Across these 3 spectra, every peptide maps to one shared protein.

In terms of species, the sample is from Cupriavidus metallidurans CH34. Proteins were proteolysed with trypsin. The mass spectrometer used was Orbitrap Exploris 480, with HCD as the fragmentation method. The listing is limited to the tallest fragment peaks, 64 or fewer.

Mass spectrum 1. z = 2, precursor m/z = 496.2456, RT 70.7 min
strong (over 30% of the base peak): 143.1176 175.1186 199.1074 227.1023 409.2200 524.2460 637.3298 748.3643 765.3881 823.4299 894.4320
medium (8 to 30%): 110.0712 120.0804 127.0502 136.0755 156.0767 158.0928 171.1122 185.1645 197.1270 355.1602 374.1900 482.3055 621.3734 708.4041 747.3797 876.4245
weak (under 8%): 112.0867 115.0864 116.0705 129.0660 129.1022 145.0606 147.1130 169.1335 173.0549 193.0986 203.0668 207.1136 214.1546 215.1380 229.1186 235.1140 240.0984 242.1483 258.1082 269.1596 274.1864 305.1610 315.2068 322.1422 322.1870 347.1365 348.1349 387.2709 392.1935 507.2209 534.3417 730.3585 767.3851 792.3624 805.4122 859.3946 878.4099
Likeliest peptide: PEQLDSFR
Assignment confidence: 99%
Next best: none
Peak assignments: [(112.0867, "immonium R-NH3"), (120.0804, "immonium F"), (158.0928, "y1-NH3"), (175.1186, "y1"), (199.1074, "a2"), (203.0668, "int. DS"), (214.1546, "int. QL-CO"), (227.1023, "b2"), (229.1186, "int. LD"), (240.0984, "int. EQ-H2O"), (242.1483, "int. QL"), (258.1082, "int. EQ"), (305.1610, "y2-NH3"), (322.1870, "y2"), (355.1602, "b3"), (374.1900, "y6-H2O^2"), (392.1935, "y3-NH3"), (409.2200, "y3"), (507.2209, "y4-NH3"), (524.2460, "y4"), (637.3298, "y5"), (747.3797, "y6-H2O"), (748.3643, "y6-NH3"), (765.3881, "y6"), (876.4245, "y7-H2O"), (894.4320, "y7")]

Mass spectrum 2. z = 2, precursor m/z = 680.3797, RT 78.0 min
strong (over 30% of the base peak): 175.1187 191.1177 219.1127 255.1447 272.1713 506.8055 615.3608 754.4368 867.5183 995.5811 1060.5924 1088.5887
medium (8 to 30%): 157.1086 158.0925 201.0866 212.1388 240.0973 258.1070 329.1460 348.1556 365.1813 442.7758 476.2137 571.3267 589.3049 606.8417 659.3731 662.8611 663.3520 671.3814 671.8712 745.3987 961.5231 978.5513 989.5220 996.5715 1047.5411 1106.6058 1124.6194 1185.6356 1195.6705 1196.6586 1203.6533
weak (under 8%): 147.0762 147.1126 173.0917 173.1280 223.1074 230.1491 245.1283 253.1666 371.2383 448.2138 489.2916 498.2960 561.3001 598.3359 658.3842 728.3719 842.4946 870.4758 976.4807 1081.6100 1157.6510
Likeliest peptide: FAEQIRPFVPR
Assignment confidence: 99%
Next best: none
Peak assignments: [(157.1086, "y1-H2O"), (158.0925, "y1-NH3"), (173.0917, "int. AE-CO"), (175.1187, "y1"), (191.1177, "a2"), (201.0866, "int. AE"), (219.1127, "b2"), (240.0973, "int. EQ-H2O"), (245.1283, "int. PF"), (255.1447, "y2-NH3"), (258.1070, "int. EQ"), (272.1713, "y2"), (329.1460, "int. AEQ"), (348.1556, "b3"), (371.2383, "y3"), (442.7758, "y7^2"), (476.2137, "b4"), (498.2960, "y8-NH3^2"), (506.8055, "y8^2"), (571.3267, "y9^2"), (598.3359, "y5-NH3"), (606.8417, "y10^2"), (615.3608, "y5"), (671.8712, "parent-NH3^2"), (728.3719, "b6-NH3"), (745.3987, "b6"), (754.4368, "y6-NH3"), (867.5183, "y7-NH3"), (961.5231, "a8"), (989.5220, "b8"), (995.5811, "y8-NH3"), (1060.5924, "a9"), (1088.5887, "b9"), (1124.6194, "y9-NH3"), (1157.6510, "a10"), (1185.6356, "b10")]

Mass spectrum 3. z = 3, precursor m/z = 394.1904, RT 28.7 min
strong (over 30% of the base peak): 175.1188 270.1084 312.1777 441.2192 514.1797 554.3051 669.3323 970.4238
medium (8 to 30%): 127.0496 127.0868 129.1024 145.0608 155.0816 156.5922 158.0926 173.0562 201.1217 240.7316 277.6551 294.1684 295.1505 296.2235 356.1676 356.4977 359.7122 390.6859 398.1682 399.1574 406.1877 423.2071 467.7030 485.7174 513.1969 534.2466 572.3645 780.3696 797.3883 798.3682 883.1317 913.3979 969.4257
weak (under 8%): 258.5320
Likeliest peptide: IPGDQ(deam)DIEHR
Assignment confidence: 95%
Next best: none
Peak assignments: [(127.0868, "int. PG-CO"), (145.0608, "int. GD-CO"), (155.0816, "int. PG"), (156.5922, "y2^2"), (158.0926, "y1-NH3"), (173.0562, "int. GD"), (175.1188, "y1"), (270.1084, "int. PGD"), (277.6551, "y4^2"), (294.1684, "y2-H2O"), (295.1505, "y2-NH3"), (312.1777, "y2"), (356.4977, "y9^3"), (390.6859, "y6-H2O^2"), (423.2071, "y3-H2O"), (441.2192, "y3"), (485.7174, "y8^2"), (514.1797, "int. PGDQ(deam)D"), (534.2466, "y9^2"), (554.3051, "y4"), (669.3323, "y5"), (780.3696, "y6-H2O"), (798.3682, "y6"), (913.3979, "y7"), (970.4238, "y8")]

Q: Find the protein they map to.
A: Pyruvate dehydrogenase E1 component (aceE, Q1LP44).

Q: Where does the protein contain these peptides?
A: IPGDQDIEHR (79-88), PEQLDSFR (166-173), FAEQIRPFVPR (817-827).

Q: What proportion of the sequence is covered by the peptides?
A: 29 of its 895 residues (3%).